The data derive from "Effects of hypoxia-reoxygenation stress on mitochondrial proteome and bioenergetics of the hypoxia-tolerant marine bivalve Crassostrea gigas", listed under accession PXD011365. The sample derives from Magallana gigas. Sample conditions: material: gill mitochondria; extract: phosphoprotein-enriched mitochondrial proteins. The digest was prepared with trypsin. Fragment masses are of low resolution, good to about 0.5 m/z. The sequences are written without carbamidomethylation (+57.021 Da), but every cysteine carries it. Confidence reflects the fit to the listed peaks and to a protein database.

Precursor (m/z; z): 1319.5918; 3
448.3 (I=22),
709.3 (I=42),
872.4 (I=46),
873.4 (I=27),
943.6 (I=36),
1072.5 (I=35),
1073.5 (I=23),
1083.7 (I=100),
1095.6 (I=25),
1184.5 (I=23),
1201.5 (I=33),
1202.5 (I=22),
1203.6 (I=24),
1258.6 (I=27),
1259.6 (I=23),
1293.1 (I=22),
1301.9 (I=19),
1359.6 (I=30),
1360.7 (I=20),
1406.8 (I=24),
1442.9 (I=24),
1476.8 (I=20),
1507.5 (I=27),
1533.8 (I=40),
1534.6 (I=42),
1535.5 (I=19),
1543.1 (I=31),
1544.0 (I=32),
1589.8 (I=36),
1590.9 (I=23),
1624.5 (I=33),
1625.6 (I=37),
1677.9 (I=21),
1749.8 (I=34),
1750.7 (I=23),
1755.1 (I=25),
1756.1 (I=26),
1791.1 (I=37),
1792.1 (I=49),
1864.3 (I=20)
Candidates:
1. DMAAFNERPIIFALSNPTSMSECSAEEAYN(+0.98)FSEAR	45%
2. DMAAFNERPIIFALSNPTSMSECSAEEAYNFSEAR as its M+1 isotope	30%
Identified fragments (first sequence):
448.3 (I=22) [?],
709.3 (I=42) [?],
872.4 (I=46) [?],
873.4 (I=27) [?],
943.6 (I=36) [?],
1072.5 (I=35) [?],
1073.5 (I=23) [?],
1083.7 (I=100) [y19(2+)],
1095.6 (I=25) [?],
1184.5 (I=23) [y21(2+)],
1201.5 (I=33) [?],
1202.5 (I=22) [?],
1203.6 (I=24) [?],
1258.6 (I=27) [b11],
1259.6 (I=23) [b11 M+1],
1293.1 (I=22) [?],
1301.9 (I=19) [?],
1359.6 (I=30) [?],
1360.7 (I=20) [?],
1406.8 (I=24) [y25(2+)],
1442.9 (I=24) [?],
1476.8 (I=20) [b13],
1507.5 (I=27) [?],
1533.8 (I=40) [?],
1534.6 (I=42) [y13],
1535.5 (I=19) [y13 M+1],
1543.1 (I=31) [?],
1544.0 (I=32) [?],
1589.8 (I=36) [b14 or y28(2+)],
1590.9 (I=23) [?],
1624.5 (I=33) [?],
1625.6 (I=37) [?],
1677.9 (I=21) [?],
1749.8 (I=34) [?],
1750.7 (I=23) [?],
1755.1 (I=25) [?],
1756.1 (I=26) [?],
1791.1 (I=37) [b16],
1792.1 (I=49) [b32(2+)],
1864.3 (I=20) [?]